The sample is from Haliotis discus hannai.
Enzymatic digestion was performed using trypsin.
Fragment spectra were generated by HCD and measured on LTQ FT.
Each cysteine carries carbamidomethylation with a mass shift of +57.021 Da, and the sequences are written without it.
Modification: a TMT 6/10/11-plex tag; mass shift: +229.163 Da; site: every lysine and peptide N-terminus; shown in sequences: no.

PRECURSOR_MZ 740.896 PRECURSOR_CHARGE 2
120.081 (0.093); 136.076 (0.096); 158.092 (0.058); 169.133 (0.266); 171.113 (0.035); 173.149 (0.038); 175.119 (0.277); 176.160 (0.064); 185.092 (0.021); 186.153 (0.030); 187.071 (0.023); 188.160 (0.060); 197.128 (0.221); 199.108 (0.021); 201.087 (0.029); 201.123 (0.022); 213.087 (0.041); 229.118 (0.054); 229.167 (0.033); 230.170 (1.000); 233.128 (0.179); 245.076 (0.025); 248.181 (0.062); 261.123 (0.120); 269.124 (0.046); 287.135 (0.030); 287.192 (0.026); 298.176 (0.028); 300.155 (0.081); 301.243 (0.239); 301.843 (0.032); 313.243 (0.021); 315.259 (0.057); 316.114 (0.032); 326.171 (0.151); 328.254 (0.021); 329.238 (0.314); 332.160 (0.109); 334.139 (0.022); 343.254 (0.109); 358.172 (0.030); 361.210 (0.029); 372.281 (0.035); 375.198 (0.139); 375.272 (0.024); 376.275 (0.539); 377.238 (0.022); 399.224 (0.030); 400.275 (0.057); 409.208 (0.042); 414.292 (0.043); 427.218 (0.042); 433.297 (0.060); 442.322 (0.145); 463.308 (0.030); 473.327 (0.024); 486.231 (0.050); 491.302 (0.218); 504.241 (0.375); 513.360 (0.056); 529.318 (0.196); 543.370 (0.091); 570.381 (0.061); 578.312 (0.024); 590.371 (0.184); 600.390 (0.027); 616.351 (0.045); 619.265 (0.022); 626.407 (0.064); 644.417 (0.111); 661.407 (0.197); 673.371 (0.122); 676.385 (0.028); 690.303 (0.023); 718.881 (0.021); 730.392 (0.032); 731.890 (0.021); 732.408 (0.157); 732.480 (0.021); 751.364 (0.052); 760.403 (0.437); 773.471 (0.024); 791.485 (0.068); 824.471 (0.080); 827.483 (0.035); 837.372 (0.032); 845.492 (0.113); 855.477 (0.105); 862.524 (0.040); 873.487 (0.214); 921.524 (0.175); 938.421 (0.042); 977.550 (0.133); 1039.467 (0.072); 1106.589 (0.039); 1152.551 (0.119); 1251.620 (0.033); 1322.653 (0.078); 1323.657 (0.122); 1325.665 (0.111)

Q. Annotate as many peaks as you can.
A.
| m/z | ion |
|---|---|
| 175.119 | y1 +R |
| 375.198 | y3 +AE |
| 504.241 | y4 +E |
| 619.265 | y5 +D |
| 690.303 | y6 +A |
| 837.372 | y7 +F |
| 938.421 | y8 +T |
| 1039.467 | y9 +T |
| 1152.551 | y10 +L |
| 329.238 | b1 +V |
| 442.322 | b2 +L |
| 543.370 | b3 +T |
| 644.417 | b4 +T |
| 791.485 | b5 +F |
| 862.524 | b6 +A |
| 977.550 | b7 +D |
| 1106.589 | b8 +E |
| 158.092 | y1-NH3 |
| 287.135 | y2-NH3 |
| 358.172 | y3-NH3 |
| 486.231 | y4-H2O |
| 626.407 | b4-H2O |
| 773.471 | b5-H2O |
| 301.243 | a1 |
| 731.890 | parent-H2O++ |
| 316.114 | int ADE |
| 334.139 | int FAD |
| 120.081 | immonium F |
| 230.170 | cleaved tag |

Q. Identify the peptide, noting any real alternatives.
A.
- VLTTFADEAER | 0.99

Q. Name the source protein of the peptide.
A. Opine dehydrogenase (tadh, Q8N0N9), residues 33 to 43.

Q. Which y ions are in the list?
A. y1, y3, y4, y5, y6, y7, y8, y9 and y10.

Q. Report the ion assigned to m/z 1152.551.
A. m/z 1152.551 is labelled y10, which refers to the last 10 residues (LTTFADEAER), charge 1+.

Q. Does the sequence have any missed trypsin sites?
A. Missed cleavages: none.